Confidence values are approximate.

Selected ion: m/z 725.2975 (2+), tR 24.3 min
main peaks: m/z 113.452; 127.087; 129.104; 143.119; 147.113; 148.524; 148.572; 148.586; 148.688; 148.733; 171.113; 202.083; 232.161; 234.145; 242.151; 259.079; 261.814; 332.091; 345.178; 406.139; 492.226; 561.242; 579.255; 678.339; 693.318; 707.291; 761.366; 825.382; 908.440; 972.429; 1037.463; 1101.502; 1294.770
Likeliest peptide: SNM[+15.9949]EFM[+15.9949]VSEESK
Est. probability: 0.99
Chemical formula: C58H92N14O25S2 | Calculated monoisotopic mass: 1448.5799 Da | Share of listed intensity explained: 54% | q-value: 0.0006 | Observed mass: 1448.580 Da
Fragment assignments: 147.113 is y1 | 234.145 is y2 | 492.226 is y4 | 579.255 is y5 | 678.339 is y6 | 972.429 is y8 | 202.083 is b2 | 129.104 is y1-H2O | 345.178 is y3-H2O | 561.242 is y5-H2O | 761.366 is y7-CH4SO | 908.440 is y8-CH4SO | 332.091 is b3-NH3

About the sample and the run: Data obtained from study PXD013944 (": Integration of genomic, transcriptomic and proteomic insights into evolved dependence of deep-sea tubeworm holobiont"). Trophosome proteins extracted, separated by SDS-PAGE, in-gel trypsin digested; LC-MS/MS on LTQ Orbitrap; Mascot search against host and symbiont databases, emPAI quantitation. Conditions of this sample: organism: Paraescarpia echinospica with endosymbiont; material: trophosome; setting: deep-sea cold seep. Digest: trypsin. Measured on LTQ Orbitrap.